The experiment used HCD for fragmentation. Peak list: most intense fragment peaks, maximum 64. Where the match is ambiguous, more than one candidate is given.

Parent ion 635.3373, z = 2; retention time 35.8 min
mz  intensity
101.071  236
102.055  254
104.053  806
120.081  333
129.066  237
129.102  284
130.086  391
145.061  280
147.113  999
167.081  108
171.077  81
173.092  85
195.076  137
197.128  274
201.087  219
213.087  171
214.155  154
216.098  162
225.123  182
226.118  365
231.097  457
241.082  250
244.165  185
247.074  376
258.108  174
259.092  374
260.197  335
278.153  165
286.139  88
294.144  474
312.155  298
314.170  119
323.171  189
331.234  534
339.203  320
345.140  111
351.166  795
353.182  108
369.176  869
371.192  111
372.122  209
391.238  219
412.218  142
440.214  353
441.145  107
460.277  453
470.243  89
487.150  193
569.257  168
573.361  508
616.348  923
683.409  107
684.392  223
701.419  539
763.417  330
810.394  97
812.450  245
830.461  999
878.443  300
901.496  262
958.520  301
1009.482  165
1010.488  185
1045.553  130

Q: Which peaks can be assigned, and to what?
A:
101.07: immonium Q
102.06: immonium E
129.07: internal-GA
129.10: y1-H2O
130.09: y1-NH3
145.06: internal-SG
147.11: y1
173.09: internal-AE-CO
197.13: a2
201.09: internal-AE
216.10: internal-SGA
225.12: b2
258.11: internal-EQ
260.20: y2
294.14: b3-H2O
312.16: b3
314.17: internal-LEA
331.23: y3
345.14: internal-SGAE
351.17: b4-H2O
353.18: internal-EQL-H2O
369.18: b4
371.19: internal-EQL
412.22: a5
440.21: b5
460.28: y4
569.26: b6
573.36: y5
683.41: y6-H2O
684.39: y6-NH3
701.42: y6
810.39: b8
812.45: y7-H2O
830.46: y7
901.50: y8
958.52: y9
1010.49: b10
1045.55: y10

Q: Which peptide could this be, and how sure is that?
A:
1) [Gln->pyro-Glu]-QLSGAEQLEALK [99%]